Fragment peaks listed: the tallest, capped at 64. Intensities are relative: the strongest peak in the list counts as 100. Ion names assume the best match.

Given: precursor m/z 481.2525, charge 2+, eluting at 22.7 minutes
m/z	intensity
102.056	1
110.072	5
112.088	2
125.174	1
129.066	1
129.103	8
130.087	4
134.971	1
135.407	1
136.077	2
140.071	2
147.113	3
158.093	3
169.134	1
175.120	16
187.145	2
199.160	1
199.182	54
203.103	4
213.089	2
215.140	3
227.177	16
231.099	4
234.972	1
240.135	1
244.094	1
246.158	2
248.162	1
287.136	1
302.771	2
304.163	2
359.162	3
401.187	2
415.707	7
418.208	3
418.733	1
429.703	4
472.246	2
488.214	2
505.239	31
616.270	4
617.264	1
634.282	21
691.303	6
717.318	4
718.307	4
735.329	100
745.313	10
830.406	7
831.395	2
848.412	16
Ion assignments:
y1	175.120
y2	304.163
y3	418.208
y4	505.239
y5	634.282
y6	735.329
y7	848.412
b2	227.177
y1-17	158.093
y2-17	287.136
y4-17	488.214
y5-18	616.270
y6-18	717.318
y6-17	718.307
y6-18^2	359.162
y7-18	830.406
y7-17	831.395
y7-18^2	415.707
a2	199.182
precursor-18^2	472.246
internal LT-28	187.145
internal TE-28	203.103
internal TE-18	213.089
internal LT	215.140
internal TE	231.099
internal NE	244.094
imm. E	102.056
imm. R-17	112.088
Candidates, best first:
  LLTESNER - very high
Modified residues: none
Molecular formula: C39H68N12O16
Theoretical neutral mass: 960.4876 Da
Intensity explained: 84%
Cleavages seen: 7 of 7

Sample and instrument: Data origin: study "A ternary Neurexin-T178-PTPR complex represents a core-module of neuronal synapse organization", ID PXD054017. Species listed for the study: Mus musculus and Rattus norvegicus. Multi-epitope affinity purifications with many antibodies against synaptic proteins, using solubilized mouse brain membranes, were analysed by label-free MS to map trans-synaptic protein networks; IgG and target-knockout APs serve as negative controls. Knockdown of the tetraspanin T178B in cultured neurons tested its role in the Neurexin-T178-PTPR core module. For digestion, trypsin was used. Fragment ions were generated by HCD.